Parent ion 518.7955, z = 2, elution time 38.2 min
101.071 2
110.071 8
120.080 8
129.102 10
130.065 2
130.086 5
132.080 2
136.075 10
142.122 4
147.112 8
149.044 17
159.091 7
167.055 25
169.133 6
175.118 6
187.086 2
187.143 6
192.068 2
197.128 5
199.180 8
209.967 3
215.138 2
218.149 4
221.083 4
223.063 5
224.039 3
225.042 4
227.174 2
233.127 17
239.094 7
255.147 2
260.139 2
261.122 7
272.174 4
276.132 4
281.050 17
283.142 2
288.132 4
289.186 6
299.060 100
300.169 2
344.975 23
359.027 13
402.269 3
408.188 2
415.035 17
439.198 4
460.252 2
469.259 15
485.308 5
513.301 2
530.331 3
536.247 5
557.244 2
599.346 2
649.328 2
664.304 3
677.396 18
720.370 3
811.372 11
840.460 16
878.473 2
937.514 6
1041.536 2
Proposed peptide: VPYFQIAAK [secure, 99%]
Modifications: none | Chemical formula: C51H77N11O12 | Theoretical neutral mass: 1035.5753 Da | Explained intensity: 29% | Backbone bonds with an ion: 8 of 8 | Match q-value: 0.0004
Identified fragments:
m/z 101.071: imm. Q
m/z 120.080: imm. F
m/z 129.102: y1-H2O
m/z 130.086: y1-NH3
m/z 136.075: imm. Y
m/z 147.112: y1
m/z 169.133: a2
m/z 197.128: b2
m/z 218.149: y2
m/z 289.186: y3
m/z 402.269: y4
m/z 408.188: PYF internal
m/z 439.198: YFQ internal
m/z 460.252: FQIA internal
m/z 469.259: y8^2+
m/z 513.301: y5-NH3
m/z 530.331: y5
m/z 536.247: PYFQ internal
m/z 649.328: PYFQI internal
m/z 677.396: y6
m/z 720.370: PYFQIA internal
m/z 840.460: y7
m/z 937.514: y8

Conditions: For digestion, trypsin was used. The peptides were measured on Q Exactive HF.